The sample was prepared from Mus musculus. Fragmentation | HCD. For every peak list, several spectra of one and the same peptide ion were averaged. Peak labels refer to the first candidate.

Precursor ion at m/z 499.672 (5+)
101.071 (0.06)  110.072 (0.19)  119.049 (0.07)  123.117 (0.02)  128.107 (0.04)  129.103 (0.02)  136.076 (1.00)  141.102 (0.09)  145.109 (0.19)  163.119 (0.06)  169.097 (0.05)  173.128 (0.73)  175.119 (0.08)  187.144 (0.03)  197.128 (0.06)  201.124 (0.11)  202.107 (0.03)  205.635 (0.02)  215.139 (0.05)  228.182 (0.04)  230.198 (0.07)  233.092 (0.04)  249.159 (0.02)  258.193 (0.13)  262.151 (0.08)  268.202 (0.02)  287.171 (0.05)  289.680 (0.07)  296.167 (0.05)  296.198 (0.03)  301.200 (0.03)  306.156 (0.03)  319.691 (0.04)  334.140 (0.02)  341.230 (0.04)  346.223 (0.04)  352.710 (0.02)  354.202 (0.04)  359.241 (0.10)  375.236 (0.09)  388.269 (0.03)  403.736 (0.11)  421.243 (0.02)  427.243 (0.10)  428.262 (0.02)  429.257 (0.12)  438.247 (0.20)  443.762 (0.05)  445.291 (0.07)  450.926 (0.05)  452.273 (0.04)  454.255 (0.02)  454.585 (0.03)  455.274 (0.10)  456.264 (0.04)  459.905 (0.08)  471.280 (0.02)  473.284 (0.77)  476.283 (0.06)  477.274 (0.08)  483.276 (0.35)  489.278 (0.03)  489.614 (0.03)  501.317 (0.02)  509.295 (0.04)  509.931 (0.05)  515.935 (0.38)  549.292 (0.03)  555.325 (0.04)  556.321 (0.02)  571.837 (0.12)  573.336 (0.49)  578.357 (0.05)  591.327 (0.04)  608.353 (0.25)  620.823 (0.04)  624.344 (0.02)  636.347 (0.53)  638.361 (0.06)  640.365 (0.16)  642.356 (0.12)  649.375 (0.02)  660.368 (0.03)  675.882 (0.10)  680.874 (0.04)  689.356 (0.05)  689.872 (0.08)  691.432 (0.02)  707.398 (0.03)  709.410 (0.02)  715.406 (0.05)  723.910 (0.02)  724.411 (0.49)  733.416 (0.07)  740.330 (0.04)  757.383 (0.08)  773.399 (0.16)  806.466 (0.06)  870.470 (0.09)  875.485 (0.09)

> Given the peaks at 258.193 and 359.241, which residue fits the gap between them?
Delta = 101.048; match: threonine (T) (residue mass 101.048).

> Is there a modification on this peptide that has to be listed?
Yes. To report: an iTRAQ 4-plex tag on the N-terminus, an iTRAQ 4-plex tag on K11 and phosphorylation on S14.

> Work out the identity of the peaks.
imm(Y): 136.076
b3: 473.284
internal TV-CO: 173.128
b4: 636.347
y5: 573.336
y12-H3PO4++: 724.411
y12+++: 515.935
a4: 608.353
imm(H): 110.072
tag ion: 145.109
y10-H3PO4++: 640.365
y12++: 773.399
b1: 258.193
y6-H3PO4: 642.356
y9-H3PO4++: 571.837
internal TV: 201.124
b2: 359.241
b3-H2O: 455.274
y11-H3PO4++: 675.882
y3: 375.236
y8-H3PO4: 870.470
internal PA-CO: 141.102
y7-H3PO4: 757.383
internal YLTV: 477.274
y1: 175.119
y2: 262.151
y10+++: 459.905
a1: 230.198
a3: 445.291
internal PAHK[iTRAQ4plex]LD: 806.466
internal VP: 197.128
y4: 476.283
y5++: 287.171
internal PA: 169.097
y10++: 689.356
internal LT: 215.139
internal PAHK[iTRAQ4plex]: 578.357
y6: 740.330
y9++: 620.823
b2-H2O: 341.230
y5-H2O: 555.325
internal LT-CO: 187.144
internal PAH: 306.156
internal K[iTRAQ4plex]LD: 501.317
y5-H2O iso1: 556.321
internal PAHK[iTRAQ4plex]L: 691.432
p++++: 624.344

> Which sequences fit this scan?
[iTRAQ4plex]-ITNYLTVPAHK[iTRAQ4plex]LDS[Phospho]PTLSR
Match probability: 99%
Not ruled out: -